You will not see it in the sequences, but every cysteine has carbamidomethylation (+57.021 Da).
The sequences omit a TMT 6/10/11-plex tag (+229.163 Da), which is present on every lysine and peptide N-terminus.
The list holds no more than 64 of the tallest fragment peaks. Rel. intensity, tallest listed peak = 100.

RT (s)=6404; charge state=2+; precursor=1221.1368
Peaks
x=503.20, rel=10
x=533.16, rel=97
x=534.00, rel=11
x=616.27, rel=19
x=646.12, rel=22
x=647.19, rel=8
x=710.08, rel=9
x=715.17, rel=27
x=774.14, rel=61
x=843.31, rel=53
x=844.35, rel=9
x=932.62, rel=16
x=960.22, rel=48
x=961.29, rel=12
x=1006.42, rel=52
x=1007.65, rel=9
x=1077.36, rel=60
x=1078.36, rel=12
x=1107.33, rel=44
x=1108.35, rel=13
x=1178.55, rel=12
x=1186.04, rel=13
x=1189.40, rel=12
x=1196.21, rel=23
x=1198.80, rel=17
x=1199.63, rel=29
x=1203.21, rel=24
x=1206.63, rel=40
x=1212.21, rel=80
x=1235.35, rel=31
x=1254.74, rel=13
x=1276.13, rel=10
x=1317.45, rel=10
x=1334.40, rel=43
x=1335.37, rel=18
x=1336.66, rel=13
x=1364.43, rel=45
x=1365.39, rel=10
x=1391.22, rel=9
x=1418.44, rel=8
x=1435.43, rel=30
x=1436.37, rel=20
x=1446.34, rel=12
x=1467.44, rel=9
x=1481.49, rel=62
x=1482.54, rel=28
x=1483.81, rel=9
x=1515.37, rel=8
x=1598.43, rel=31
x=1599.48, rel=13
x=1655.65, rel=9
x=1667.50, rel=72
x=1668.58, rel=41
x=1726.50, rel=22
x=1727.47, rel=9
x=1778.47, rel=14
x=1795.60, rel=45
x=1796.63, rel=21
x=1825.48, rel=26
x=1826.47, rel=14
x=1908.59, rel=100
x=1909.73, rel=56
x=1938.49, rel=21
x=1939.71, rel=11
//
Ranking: {"TSDIQWFQEAYGAVIQTVR": "99%"}
Modifications: only the fixed ones | Matched intensity: 81% | Neutral mass: 2440.259 Da
Fragment ions: y16 at 1908.59, b3 at 533.16, precursor-H2O 2+ at 1212.21, y14 at 1667.50, y13 at 1481.49, b5 at 774.14, y10 at 1077.36, y16 isotope at 1909.73, y8 at 843.31, y9 at 1006.42, b6 at 960.22, y15 at 1795.60, b9 at 1364.43, b7 at 1107.33, y12 at 1334.40, y14 isotope at 1668.58, b11 at 1598.43, b8 at 1235.35, b10 at 1435.43, y13 isotope at 1482.54, y6 at 715.17, b14 at 1825.48, b13 at 1726.50, b4 at 646.12, y15 isotope at 1796.63, b10 isotope at 1436.37, y5 at 616.27, y12 isotope at 1335.37, b14 isotope at 1826.47, b11 isotope at 1599.48, b7 isotope at 1108.35, b6 isotope at 961.29, y11-NH3 at 1189.40, y10 isotope at 1078.36, b3 isotope at 534.00, b9 isotope at 1365.39, y12-NH3 at 1317.45, y8 isotope at 844.35, b13 isotope at 1727.47, b12 at 1655.65, b10-NH3 at 1418.44, b4 isotope at 647.19

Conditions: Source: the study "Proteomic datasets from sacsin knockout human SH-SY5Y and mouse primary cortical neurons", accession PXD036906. The sample is from Mus musculus. Lysates acetone precipitated, reduced, alkylated, trypsin digested, TMT labelled and mixed, high pH reversed-phase fractionated into 24 concatenated fractions; nanoLC C18 on Orbitrap Fusion Lumos in SPS-MS3 mode. The proteins were cleaved with trypsin. The peptide ions were fragmented by CID. Low-resolution MS/MS; allow 0.5 m/z on fragment masses.